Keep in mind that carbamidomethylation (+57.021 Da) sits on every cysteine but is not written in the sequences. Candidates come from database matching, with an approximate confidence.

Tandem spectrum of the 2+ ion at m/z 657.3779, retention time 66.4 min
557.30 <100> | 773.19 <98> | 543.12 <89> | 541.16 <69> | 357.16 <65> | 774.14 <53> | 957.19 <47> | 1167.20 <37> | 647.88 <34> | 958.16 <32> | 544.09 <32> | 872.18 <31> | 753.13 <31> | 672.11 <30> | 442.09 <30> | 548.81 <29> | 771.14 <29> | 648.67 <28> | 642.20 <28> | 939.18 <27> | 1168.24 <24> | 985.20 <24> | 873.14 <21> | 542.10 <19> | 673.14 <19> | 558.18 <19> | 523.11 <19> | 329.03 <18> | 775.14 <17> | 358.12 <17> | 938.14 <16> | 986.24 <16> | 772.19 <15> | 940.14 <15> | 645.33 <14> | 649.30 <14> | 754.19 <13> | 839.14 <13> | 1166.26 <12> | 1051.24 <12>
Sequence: SIQLVTEWPIK (prob. 0.99)
Mods: none
Observed mass: 1312.741 Da
Peptide ends: one end was not made by the enzyme
Order not fixed by the main ion series: S1-I2, P9-I10
Peaks accounted for: b3 (329.03), y3 (357.16), y3 M+1 (358.12), b4 (442.09), b5-H2O (523.11), b5 (541.16), b5 M+1 (542.10), y4 (543.12), y4 M+1 (544.09), y9++ (557.30), b6 (642.20), parent-H2O++ (647.88), y5 (672.11), b7-H2O (753.13), b7 (771.14), b7 M+1 (772.19), y6 (773.19), y6 M+1 (774.14), y7 (872.18), y7 M+1 (873.14), b8-H2O (939.18), b8-H2O M+1 (940.14), b8 (957.19), b8 M+1 (958.16), y8 (985.20), y8 M+1 (986.24), b10 (1167.20), b10 M+1 (1168.24)

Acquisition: The protein sample was treated with trypsin for digestion. Fragment ions were generated by CID. Fragment m/z values are accurate only to about 0.5.